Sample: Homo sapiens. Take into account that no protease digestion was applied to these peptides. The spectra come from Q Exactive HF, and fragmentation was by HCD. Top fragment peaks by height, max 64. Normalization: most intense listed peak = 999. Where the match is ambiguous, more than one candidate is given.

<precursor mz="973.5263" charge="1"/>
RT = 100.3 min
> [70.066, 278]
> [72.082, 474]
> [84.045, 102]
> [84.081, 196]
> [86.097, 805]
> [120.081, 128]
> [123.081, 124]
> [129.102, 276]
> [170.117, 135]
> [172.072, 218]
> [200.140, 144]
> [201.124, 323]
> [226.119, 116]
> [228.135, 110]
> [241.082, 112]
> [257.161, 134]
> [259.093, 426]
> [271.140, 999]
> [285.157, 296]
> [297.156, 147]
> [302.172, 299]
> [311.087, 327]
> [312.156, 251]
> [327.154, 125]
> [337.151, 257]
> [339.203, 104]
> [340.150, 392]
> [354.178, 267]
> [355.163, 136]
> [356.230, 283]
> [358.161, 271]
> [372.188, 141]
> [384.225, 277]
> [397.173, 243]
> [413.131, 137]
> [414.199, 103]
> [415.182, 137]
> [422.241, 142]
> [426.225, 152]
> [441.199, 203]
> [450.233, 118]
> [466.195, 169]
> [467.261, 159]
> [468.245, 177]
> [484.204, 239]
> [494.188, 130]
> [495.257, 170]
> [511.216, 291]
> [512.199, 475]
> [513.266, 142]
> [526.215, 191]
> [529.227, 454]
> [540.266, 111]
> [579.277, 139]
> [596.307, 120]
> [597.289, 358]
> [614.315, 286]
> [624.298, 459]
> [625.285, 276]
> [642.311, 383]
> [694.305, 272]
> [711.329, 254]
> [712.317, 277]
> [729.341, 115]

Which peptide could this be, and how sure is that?
EEVGNISIL, 0.99

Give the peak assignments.
72.082,immonium V
84.045,immonium E-H2O
86.097,immonium L/I
259.093,b2
271.140,internal VGN
285.157,internal GNI
358.161,b3
372.188,internal GNIS
384.225,internal VGNI
397.173,b4-H2O
415.182,b4
511.216,b5-H2O
512.199,b5-NH3
529.227,b5
614.315,a6
624.298,b6-H2O
625.285,b6-NH3
642.311,b6
711.329,b7-H2O
712.317,b7-NH3
729.341,b7

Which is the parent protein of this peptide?
Double-strand-break repair protein rad21 homolog (RAD21, O60216), residues 147 to 155.

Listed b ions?
b2, b3, b4, b5, b6 and b7.